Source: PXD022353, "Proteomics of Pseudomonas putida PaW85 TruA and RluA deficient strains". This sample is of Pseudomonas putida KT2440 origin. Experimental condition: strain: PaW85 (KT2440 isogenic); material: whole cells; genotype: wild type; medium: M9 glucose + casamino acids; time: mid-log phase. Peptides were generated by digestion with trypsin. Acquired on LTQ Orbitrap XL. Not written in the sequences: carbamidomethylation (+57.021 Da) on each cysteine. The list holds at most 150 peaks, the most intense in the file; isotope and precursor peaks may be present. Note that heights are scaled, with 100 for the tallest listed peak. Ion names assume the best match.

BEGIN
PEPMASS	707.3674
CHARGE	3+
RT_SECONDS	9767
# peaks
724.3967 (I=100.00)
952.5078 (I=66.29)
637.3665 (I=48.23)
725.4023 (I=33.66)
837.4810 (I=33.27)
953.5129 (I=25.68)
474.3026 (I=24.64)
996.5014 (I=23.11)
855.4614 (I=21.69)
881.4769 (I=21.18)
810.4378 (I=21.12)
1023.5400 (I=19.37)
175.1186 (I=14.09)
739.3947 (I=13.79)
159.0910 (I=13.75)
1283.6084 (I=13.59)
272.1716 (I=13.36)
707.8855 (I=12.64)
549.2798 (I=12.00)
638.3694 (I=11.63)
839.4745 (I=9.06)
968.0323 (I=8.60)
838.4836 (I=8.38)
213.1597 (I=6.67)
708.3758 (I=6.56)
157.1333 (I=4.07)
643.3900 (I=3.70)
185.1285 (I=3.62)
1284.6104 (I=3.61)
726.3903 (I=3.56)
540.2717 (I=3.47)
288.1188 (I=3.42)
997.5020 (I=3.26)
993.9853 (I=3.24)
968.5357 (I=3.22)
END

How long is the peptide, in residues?
The peptide is 20 residues long.

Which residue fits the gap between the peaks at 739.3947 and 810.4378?
The distance between the peaks is 71.0431, which fits the residue mass of alanine (A), 71.0371.

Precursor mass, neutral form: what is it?
2119.080 Da, from (m/z − 1.00728) × 3.

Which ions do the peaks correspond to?
157.1333,internal AI-CO
175.1186,y(1)
185.1285,internal AI
213.1597,internal LV
288.1188,internal ADT
474.3026,y(4)
540.2717,b(11)-H2O++
549.2798,b(11)++
637.3665,y(5)
638.3694,y(5) iso1
724.3967,y(6)
725.4023,y(6) iso1
739.3947,b(7)
810.4378,b(8)
837.4810,y(7)
838.4836,y(7) iso1
881.4769,b(9)
952.5078,y(8)
953.5129,y(8) iso1
996.5014,b(10)
997.5020,b(10) iso1
1023.5400,y(9)
1283.6084,b(13)
1284.6104,b(13) iso1

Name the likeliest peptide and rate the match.
* KPAIDVDAADTADLSYSLVR (confidence 99%)

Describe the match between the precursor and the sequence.
The calculated value is m/z 707.3672, and the resulting error is +0.3 ppm.

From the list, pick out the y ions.
y1, y4, y5, y6, y7, y8 and y9.

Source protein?
2-oxoisovalerate dehydrogenase subunit alpha (bkdAA, Q88EQ2), residues 37 to 56.